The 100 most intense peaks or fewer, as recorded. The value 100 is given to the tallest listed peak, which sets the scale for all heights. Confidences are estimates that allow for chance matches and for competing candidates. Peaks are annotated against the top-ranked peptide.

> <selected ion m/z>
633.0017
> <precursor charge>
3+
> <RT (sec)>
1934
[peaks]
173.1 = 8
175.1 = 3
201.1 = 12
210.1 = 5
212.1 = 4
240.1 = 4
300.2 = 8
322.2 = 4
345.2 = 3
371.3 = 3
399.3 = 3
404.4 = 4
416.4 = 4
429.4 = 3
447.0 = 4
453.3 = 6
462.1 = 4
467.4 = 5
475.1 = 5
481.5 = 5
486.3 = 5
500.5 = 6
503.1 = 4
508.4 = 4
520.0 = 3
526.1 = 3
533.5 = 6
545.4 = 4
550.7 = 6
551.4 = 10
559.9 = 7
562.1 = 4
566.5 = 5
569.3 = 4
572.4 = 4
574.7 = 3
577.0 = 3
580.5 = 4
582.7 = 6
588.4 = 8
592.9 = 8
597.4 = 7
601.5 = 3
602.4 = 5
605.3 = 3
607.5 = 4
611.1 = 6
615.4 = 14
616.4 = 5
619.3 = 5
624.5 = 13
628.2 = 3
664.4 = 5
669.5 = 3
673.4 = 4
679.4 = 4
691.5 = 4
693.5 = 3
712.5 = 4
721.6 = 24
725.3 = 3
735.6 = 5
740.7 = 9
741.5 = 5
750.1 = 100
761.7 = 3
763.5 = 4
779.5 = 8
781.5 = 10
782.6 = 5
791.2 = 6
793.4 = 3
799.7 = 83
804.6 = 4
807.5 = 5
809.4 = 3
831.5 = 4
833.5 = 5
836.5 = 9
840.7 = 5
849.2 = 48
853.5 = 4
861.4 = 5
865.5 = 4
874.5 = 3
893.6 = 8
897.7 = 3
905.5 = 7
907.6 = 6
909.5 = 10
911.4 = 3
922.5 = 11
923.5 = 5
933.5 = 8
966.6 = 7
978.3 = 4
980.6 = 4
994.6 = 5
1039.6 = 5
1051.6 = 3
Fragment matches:
  175.1 y1
  201.1 b2
  300.2 b3
  721.6 y12(2+) or y6
  750.1 y13(2+)
  799.7 y14(2+)
  849.2 y15(2+)
  1039.6 b10
Top candidate: SLVVGPEDLEHYAGVRR
ID confidence: 0.98
Formula: C83H133N25O26 | Calculated mass: 1895.9854 Da | Mass error: -1.1 ppm | Bond coverage: 5 of 16 | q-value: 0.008 | Precursor neutral mass: 1895.983 Da

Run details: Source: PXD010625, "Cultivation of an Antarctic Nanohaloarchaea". The sample: run type: fraction series; organism: Candidatus Nanohaloarchaeum antarcticus with Halorubrum lacusprofundi (enrichment co-culture); material: cells (whole cell protein extract); extract: SDS-PAGE gel slice, in-gel trypsin digest; fraction: gel slice 175-315 kDa. Protease used: trypsin. Which instrument? Orbitrap Fusion Lumos. Fragment tolerance: 0.5 m/z.